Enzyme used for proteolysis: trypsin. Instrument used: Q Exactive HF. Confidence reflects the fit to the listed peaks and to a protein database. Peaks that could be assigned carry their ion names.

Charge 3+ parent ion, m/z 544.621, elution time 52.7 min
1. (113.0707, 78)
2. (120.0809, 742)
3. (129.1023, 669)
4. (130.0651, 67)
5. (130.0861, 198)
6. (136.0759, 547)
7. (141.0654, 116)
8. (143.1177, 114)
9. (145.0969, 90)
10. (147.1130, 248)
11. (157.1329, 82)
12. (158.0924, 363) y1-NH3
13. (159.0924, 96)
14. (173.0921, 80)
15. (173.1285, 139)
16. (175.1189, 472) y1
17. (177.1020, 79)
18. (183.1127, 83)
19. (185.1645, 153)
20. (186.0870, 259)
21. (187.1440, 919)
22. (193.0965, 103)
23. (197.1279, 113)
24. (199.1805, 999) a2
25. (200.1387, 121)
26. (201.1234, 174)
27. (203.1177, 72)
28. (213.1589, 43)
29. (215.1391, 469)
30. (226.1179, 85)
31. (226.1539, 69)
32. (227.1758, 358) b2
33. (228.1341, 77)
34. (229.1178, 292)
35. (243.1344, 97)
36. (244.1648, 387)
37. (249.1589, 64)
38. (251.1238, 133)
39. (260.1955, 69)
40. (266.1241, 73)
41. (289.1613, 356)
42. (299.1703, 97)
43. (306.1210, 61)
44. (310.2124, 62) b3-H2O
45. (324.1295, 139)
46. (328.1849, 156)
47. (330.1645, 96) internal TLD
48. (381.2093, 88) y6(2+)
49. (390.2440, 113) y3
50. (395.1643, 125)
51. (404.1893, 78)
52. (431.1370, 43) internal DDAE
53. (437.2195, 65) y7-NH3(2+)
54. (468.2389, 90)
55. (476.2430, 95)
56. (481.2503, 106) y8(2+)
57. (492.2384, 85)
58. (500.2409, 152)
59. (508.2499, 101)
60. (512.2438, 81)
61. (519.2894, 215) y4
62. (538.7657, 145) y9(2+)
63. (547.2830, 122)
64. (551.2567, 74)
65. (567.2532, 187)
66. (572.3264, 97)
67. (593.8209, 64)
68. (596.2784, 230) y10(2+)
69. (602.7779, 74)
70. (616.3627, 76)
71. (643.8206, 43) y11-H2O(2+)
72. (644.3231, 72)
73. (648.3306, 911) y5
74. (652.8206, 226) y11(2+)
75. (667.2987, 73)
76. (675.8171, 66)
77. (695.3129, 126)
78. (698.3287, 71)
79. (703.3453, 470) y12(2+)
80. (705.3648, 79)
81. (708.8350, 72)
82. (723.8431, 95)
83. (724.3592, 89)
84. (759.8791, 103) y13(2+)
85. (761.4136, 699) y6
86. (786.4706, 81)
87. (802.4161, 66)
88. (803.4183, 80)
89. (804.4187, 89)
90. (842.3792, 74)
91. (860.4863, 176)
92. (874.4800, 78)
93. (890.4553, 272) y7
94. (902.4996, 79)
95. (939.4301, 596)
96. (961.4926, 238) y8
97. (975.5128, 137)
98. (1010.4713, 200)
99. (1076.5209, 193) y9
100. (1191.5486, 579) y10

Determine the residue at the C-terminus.
R = arginine.

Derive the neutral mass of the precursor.
Mass (neutral) 1630.841 Da, computed as (m/z − 1.00728) × 3.

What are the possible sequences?
LLTLDDAEIEESKR
Probability: 0.99